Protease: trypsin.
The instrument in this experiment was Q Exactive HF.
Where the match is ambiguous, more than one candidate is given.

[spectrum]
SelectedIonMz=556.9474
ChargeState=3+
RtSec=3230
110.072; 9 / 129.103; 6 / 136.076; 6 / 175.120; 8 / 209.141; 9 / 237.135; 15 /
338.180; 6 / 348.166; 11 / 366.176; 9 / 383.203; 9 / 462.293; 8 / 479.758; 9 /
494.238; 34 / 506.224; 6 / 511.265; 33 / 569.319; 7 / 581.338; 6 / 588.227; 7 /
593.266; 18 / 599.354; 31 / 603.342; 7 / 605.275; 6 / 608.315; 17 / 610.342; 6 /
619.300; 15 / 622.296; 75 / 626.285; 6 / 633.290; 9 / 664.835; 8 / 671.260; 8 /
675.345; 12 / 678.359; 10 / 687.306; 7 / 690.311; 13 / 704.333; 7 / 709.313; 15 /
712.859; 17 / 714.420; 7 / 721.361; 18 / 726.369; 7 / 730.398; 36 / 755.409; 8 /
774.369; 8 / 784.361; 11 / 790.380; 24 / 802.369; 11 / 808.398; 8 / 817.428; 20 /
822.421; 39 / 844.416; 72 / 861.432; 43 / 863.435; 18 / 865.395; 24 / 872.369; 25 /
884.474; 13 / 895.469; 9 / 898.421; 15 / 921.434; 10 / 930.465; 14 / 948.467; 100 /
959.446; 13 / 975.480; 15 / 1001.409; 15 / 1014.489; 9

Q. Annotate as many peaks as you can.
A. imm H 110.072, y1-H2O 129.103, a2 209.141, b2 237.135, a3 338.180, b3-H2O 348.166, b3 366.176, y4 462.293, b4 494.238, y5-H2O 581.338, y5 599.354, b5-NH3 605.275, b5 622.296, b6-NH3 704.333, b6 721.361, y6 730.398, b7-H2O 790.380, b7 808.398, y7-NH3 844.416, y7 861.432, b8-H2O 921.434, y8-H2O 930.465, y8 948.467

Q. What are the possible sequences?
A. HVEQQVSMMHTTLK (firm)

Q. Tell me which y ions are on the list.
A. y4, y5, y6, y7 and y8.